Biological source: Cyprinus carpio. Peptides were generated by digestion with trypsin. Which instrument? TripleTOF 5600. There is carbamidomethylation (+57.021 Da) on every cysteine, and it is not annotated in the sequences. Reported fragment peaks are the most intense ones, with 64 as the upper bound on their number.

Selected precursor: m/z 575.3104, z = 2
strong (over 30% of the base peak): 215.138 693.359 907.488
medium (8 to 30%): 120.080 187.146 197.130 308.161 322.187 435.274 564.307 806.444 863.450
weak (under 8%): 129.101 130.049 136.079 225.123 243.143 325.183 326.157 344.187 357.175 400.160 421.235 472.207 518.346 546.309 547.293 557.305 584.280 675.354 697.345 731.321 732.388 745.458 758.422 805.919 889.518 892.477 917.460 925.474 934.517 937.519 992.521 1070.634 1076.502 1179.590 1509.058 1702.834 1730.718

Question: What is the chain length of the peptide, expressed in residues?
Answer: Its length is 9 residues.

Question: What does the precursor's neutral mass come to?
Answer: 1148.606 Da, where the mass equals 2 times (m/z − 1.00728).

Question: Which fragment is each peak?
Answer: {"322.187": "y2 +FR", "435.274": "y3 +L", "564.307": "y4 +E", "693.359": "y5 +E", "806.444": "y6 +I", "907.488": "y7 +T", "344.187": "b3 +EIT", "546.309": "y4-H2O", "547.293": "y4-NH3", "675.354": "y5-H2O", "225.123": "b2-H2O", "697.345": "b6-H2O", "215.138": "a2", "120.080": "immonium F"}

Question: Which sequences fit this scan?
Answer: EITIEELFR [0.99]